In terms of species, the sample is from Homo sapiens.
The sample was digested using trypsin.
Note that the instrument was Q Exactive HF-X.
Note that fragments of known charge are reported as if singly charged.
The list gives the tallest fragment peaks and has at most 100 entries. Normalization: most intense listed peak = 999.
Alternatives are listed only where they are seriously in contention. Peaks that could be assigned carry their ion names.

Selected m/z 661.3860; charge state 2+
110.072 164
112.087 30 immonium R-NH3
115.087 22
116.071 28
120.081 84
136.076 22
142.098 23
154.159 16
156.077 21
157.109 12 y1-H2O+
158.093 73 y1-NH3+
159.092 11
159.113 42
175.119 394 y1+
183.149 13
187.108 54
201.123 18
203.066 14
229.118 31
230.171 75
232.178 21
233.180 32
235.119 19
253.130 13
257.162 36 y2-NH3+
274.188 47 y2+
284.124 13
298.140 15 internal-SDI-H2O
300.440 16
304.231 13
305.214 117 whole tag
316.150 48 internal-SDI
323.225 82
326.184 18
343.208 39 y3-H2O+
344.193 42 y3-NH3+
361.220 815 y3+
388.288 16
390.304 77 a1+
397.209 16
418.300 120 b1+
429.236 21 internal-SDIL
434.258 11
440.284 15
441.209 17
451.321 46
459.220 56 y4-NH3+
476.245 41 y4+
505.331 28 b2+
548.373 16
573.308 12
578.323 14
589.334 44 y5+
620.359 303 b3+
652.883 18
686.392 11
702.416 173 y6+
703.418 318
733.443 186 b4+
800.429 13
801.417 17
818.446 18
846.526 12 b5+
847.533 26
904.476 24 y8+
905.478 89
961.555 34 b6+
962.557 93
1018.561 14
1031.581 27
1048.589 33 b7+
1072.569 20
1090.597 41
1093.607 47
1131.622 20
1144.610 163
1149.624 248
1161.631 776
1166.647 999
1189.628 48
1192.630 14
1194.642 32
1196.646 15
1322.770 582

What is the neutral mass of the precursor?
Take the m/z, subtract 1.00728, multiply what remains by 2, and you get 1320.757 Da.

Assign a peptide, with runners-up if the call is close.
1. [TMTpro]-ISDILN[Deamidated]SVR (prob. 99%)

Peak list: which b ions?
b1, b2, b3, b4, b5, b6 and b7.

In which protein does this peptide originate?
Calcium/calmodulin-dependent protein kinase type II subunit beta (CAMK2B, Q13554), residues 450 to 458.

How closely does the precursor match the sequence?
Theory gives m/z 661.3860; the error is then +0.1 ppm.